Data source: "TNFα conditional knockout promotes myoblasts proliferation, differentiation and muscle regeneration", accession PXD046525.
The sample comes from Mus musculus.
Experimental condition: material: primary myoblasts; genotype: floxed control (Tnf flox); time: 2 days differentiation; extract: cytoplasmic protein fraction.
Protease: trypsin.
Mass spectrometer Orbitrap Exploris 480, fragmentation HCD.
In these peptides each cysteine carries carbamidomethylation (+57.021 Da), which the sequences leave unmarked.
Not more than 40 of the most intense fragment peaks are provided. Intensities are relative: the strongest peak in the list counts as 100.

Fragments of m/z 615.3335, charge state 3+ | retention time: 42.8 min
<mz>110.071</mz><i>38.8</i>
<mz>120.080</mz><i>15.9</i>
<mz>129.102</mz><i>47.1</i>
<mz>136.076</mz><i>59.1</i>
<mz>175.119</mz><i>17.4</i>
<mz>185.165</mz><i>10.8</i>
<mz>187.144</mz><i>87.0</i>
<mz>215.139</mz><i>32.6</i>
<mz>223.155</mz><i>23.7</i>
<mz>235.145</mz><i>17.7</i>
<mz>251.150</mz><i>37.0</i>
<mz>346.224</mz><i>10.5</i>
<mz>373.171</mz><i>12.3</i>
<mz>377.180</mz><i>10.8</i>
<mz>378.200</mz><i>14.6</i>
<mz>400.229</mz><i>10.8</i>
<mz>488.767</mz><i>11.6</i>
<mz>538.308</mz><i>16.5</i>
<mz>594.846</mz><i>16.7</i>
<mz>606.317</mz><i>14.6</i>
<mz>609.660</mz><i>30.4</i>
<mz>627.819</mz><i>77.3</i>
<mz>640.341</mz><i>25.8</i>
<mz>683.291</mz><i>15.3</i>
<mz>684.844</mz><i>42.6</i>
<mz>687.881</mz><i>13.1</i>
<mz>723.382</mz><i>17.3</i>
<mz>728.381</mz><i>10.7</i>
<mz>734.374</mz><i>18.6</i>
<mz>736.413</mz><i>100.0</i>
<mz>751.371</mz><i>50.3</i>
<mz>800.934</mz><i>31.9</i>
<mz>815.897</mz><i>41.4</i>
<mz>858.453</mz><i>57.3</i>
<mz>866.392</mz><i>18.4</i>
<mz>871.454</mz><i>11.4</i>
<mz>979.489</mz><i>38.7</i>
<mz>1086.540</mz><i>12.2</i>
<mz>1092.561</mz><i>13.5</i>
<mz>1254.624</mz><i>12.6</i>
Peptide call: KDEPWLVPRPPEPQR [99%]
Formula: C84H130N24O23 | Calculated mass: 1842.9741 Da | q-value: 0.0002 | Protein: Evolutionarily conserved signaling intermediate in Toll pathway, mitochondrial (Ecsit, Q9QZH6) | Position in protein: 49-63 | Species: Mus musculus | Neutral mass: 1842.979 Da | Cleavage: one end was not made by the enzyme | Stretches of unproven order: P8-R9, P10-E12, P13-Q14
Fragment matches: y12 2+ at 736.413 | y14 2+ at 858.453 | b6-H2O at 751.371 | y13 2+ at 800.934 | precursor-NH3 3+ at 609.660 | y1 at 175.119 | y6 at 723.382 | y10 2+ at 594.846 | y9 2+ at 538.308 | y11 2+ at 687.881 | b3 at 373.171 | y8 2+ at 488.767 | y3 at 400.229